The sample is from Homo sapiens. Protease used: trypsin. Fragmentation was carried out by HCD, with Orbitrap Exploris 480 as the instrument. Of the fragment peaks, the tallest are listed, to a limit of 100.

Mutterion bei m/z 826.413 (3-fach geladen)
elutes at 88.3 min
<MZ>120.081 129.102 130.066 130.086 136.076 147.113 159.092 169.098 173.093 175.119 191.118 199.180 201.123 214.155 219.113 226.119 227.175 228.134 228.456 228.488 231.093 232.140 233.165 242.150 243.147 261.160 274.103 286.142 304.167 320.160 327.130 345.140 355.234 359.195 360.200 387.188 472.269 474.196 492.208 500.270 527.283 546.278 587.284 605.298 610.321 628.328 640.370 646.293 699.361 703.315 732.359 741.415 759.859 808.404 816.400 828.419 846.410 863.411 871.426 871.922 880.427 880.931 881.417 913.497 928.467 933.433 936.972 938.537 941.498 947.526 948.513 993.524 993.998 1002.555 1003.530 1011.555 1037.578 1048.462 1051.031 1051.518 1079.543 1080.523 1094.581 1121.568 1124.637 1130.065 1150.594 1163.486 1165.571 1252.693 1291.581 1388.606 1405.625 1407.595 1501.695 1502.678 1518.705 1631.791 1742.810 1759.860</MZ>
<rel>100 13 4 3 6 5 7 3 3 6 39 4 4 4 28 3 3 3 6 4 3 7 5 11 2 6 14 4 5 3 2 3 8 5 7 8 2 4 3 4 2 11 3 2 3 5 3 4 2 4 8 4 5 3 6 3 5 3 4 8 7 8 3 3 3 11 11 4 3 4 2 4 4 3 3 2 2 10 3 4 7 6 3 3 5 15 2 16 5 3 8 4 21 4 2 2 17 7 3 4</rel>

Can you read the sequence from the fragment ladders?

Precursor (3+) at m/z 826.413: neutral mass 2476.217 Da.

From a start of water plus a proton (19.018), the y ions read from the C-terminal end:
y1 175.119: +156.101 = R
y2 232.140: +57.021 = G
y3 360.200: +128.060 = Q
y4 546.278: +186.078 = W
y5 732.359: +186.081 = W
y6 846.410: +114.051 = N
y7 933.433: +87.023 = S
y8 1048.462: +115.029 = D
y9 1163.486: +115.024 = D
y10 1291.581: +128.095 = K
y11 1405.625: +114.044 = N
y12 1518.705: +113.080 = L/I
y13 1631.791: +113.086 = L/I
y14 1759.860: +128.069 = Q
Gap from the last y ion to MH+: 717.36 = a stretch that the mass alone does not identify

With a proton (1.007) as the starting point, the b ladder from the N-terminus reads:
b2 219.113: +218.106 = possibly A + F
b3 320.160: +101.047 = T
b5 492.208: +172.048 = possibly D + G
b6 605.298: +113.090 = L/I

Given the precursor mass, the b ion at 605.298 and the y ion at 1759.860 break bonds that are 113.07 apart: L/I

Result: <gap 218.106>T<gap 172.048>LLQLLNKDDSNWWQGR, incomplete where a mass is shown. Any L could be I.

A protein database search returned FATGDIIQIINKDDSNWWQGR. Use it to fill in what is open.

FA weighs 218.106, for the gap of 218.106.
GD weighs 172.048, for the gap of 172.048.
The whole peptide comes to 2476.214 Da, against 2476.217 measured.

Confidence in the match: very strong
Identified fragments: y1 = 175.12 | y2 = 232.14 | y3 = 360.20 | y4 = 546.28 | y5 = 732.36 | y6 = 846.41 | y7 = 933.43 | y8 = 1048.46 | y9 = 1163.49 | y10 = 1291.58 | y10++ = 646.29 | y11 = 1405.63 | y11++ = 703.32 | y12 = 1518.71 | y12++ = 759.86 | y13 = 1631.79 | y13++ = 816.40 | y14 = 1759.86 | y14++ = 880.43 | y15++ = 936.97 | y16++ = 993.52 | y17++ = 1051.03 | y18++ = 1079.54 | y19++ = 1130.07 | y20++ = 1165.57 | b2 = 219.11 | b3 = 320.16 | b5 = 492.21 | b6 = 605.30 | y11-NH3 = 1388.61 | y12-NH3 = 1501.70 | y14-NH3 = 1742.81 | y14-H2O++ = 871.43 | y14-NH3++ = 871.92 | y15-NH3++ = 928.47 | b5-H2O = 474.20 | b6-H2O = 587.28 | b8-H2O = 828.42 | a2 = 191.12 | int AT = 173.09 | int II-CO = 199.18 | int IQ-CO = 214.16 | int II = 227.18 | int IN = 228.13 | int IQ = 242.15 | int NK = 243.15 | int TGD = 274.10 | int GDI = 286.14 | int ATGD = 345.14 | int IIQ = 355.23 | int TGDI = 387.19 | imm(F) = 120.08 | imm(W) = 159.09 | y14++ iso1 = 880.93